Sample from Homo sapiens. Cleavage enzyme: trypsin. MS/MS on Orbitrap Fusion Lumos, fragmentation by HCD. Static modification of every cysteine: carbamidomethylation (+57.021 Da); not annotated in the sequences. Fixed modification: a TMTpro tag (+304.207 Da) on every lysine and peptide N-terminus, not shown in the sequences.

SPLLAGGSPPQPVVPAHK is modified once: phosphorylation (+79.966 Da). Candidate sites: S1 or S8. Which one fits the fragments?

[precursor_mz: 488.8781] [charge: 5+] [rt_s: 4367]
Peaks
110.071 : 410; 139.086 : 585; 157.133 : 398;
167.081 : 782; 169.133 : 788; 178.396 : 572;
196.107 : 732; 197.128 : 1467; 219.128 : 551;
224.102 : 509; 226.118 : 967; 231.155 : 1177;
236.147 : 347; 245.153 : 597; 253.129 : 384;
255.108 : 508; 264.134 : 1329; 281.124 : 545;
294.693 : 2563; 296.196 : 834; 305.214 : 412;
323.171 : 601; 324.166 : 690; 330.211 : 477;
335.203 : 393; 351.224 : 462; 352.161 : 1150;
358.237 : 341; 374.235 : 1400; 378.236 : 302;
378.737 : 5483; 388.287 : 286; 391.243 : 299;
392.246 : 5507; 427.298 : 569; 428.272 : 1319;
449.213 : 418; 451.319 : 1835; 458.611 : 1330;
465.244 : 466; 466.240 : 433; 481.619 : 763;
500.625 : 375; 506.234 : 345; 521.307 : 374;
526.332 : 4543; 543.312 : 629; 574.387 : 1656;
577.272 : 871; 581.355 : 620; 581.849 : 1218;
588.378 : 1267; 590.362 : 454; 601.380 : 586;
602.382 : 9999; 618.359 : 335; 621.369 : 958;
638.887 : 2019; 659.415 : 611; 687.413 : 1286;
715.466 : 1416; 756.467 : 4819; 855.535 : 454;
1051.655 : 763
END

The assignment to S8 agrees with b1 at 392.246, b3 at 602.382 and b4 at 715.466, while the assignment to S1 does not. The modification lies on S8, hence SPLLAGGS[Phospho]PPQPVVPAHK.

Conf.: firm
Annotated peaks: 451.319 y1, 588.378 y2, 294.693 y2++, 659.415 y3, 330.211 y3++, 756.467 y4, 378.737 y4++, 855.535 y5, 428.272 y5++, 1051.655 y7, 526.332 y7++, 351.224 y7+++, 590.362 y8++, 638.887 y9++, 687.413 y10++, 458.611 y10+++, 392.246 b1, 602.382 b3, 715.466 b4, 581.849 y8-NH3++, 574.387 a3, 169.133 int(PV-CO), 197.128 int(PV), 226.118 int(PQ), 296.196 int(PVV), 323.171 int(PPQ), 521.307 int(PQPVV), 618.359 int(PPQPVV), 110.071 immonium H, 305.214 intact tag